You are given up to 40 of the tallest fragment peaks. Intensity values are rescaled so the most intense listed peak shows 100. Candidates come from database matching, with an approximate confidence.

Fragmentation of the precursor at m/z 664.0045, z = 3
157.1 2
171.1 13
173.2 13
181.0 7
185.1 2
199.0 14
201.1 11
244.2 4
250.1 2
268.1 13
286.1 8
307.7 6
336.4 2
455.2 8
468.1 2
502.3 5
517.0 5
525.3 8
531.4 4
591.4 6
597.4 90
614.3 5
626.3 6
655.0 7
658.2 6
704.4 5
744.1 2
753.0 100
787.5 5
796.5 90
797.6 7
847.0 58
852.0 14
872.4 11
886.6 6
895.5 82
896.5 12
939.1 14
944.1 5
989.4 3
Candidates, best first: {"LSPTSPVYRGSSSGPSSPAR": "99%"}
Mods: none; Formula: C84H136N26O30; Theoretical neutral mass: 1988.9916 Da; Precursor error: +0.1 ppm; Explained intensity: 77%; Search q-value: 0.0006; Protein: Microtubule-associated tumor suppressor candidate 2 homolog (Mtus2, Q3UHD3); Location: 1328-1347; Observed mass: 1988.992 Da
Peaks accounted for: 157.1: y1-H2O; 173.2: a2; 201.1: b2; 307.7: y6++; 336.4: y7++; 525.3: y16-H2O+++; 531.4: y16+++; 597.4: y18+++; 614.3: y6; 655.0: y13++; 658.2: precursor-H2O+++; 704.4: y14++; 753.0: y15++; 787.5: y16-H2O++; 796.5: y16++; 847.0: y17++; 895.5: y18++; 939.1: y19++; 989.4: y11

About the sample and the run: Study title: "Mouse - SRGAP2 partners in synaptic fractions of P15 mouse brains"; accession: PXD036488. Sample: Mus musculus. Proteins were proteolysed with trypsin. The measurements used Orbitrap Fusion as the mass spectrometer and HCD for fragmentation. Fragment masses are of low resolution, good to about 0.5 m/z.